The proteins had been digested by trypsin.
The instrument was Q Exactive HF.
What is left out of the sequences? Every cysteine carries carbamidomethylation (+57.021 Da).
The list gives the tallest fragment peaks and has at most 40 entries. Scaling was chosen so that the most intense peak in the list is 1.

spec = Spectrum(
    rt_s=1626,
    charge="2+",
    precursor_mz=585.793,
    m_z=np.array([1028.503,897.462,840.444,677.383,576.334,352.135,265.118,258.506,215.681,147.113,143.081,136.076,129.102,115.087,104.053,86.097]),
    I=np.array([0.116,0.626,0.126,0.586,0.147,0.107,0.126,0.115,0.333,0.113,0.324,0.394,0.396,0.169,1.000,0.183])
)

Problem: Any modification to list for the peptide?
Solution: No, none to report.

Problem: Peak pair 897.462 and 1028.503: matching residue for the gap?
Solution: The peaks are 131.041 apart, matching methionine (M) with residue mass 131.040.

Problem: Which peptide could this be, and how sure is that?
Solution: AAMGYTGSATLK, confident

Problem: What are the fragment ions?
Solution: 104.05 imm(M) | 897.46 y9 | 677.38 y7 | 129.10 y1-H2O | 136.08 imm(Y) | 143.08 b2 | 86.10 imm(L/I) | 115.09 a2 | 576.33 y6 | 840.44 y8 | 265.12 int(YT) | 1028.50 y10 | 147.11 y1

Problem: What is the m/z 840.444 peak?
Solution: The ion observed at m/z 840.444 is y8. It represents the last 8 residues (YTGSATLK), charge 1+.

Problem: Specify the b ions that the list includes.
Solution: b2.

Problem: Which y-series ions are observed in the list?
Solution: y1, y6, y7, y8, y9 and y10.

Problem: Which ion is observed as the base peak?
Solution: m/z: 104.053 | Ion: imm(M) | Description: the immonium ion of methionine